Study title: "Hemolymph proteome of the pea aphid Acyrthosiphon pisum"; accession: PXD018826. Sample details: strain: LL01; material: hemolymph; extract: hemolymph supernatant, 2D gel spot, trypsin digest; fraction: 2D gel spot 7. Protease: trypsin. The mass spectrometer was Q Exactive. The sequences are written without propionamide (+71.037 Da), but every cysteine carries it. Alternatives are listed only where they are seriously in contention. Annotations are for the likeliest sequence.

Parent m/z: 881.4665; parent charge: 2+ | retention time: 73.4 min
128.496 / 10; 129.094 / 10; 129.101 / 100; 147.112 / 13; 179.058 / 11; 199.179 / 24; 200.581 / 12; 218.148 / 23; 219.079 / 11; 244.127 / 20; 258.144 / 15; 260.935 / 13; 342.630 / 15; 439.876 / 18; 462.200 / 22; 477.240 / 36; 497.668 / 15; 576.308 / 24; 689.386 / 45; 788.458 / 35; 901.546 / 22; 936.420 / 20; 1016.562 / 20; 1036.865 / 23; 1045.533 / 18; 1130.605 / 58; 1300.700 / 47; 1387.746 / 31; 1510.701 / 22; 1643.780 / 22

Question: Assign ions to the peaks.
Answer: 477.240 y5 | 576.308 y6 +V | 689.386 y7 +L | 788.458 y8 +V | 901.546 y9 +I | 1016.562 y10 +D | 1130.605 y11 +N | 1300.700 y13 +AV | 1387.746 y14 +S | 462.200 b4 | 219.079 a2 | 244.127 internal DK | 258.144 internal SAV

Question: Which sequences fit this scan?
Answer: MDKSAVNDIVLVGGSTR [90%]